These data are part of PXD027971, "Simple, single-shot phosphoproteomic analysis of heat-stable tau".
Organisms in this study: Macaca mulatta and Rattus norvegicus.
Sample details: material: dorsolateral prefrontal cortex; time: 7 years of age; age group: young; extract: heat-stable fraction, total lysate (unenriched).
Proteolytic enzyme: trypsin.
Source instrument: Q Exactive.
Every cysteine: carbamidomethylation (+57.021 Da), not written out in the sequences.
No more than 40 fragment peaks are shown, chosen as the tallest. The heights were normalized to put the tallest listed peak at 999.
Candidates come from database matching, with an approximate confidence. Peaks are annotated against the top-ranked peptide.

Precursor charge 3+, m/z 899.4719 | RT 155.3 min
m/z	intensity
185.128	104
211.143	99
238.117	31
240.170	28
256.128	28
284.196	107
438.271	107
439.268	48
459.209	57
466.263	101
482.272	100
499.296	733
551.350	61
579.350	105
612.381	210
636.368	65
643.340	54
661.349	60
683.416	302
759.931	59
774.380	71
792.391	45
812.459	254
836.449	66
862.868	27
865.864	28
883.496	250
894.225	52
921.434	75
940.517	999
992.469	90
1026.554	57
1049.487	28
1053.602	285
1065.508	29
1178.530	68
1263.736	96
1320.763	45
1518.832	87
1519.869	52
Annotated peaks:
m/z 499.296: y5
m/z 612.381: y6
m/z 683.416: y7
m/z 812.459: y8
m/z 883.496: y9
m/z 940.517: y10
m/z 1053.602: y11
m/z 1263.736: y13
m/z 1320.763: y14
m/z 759.931: y16++
m/z 185.128: b2
m/z 284.196: b3
m/z 661.349: b6
m/z 792.391: b7
m/z 921.434: b8
m/z 992.469: b9
m/z 1049.487: b10
m/z 1178.530: b11
m/z 482.272: y5-NH3
m/z 643.340: b6-H2O
m/z 774.380: b7-H2O
m/z 211.143: int(PI)
m/z 238.117: int(PTG-H2O)
m/z 256.128: int(PTG)
m/z 466.263: int(PTGPI)
m/z 579.350: int(PTGPIL)
Top hit: AIVFETMEAGEPTGPILGAEALPGGLR
Conf.: near certain
Modified residues: none; Formula: C120H194N30O38S; Monoisotopic mass: 2695.3891 Da; Error: +1.8 ppm; Backbone bonds with an ion: 17 of 26; Order taken from the database: A1-I2, F4-T6, P12-T13, P15-I16, P23-R27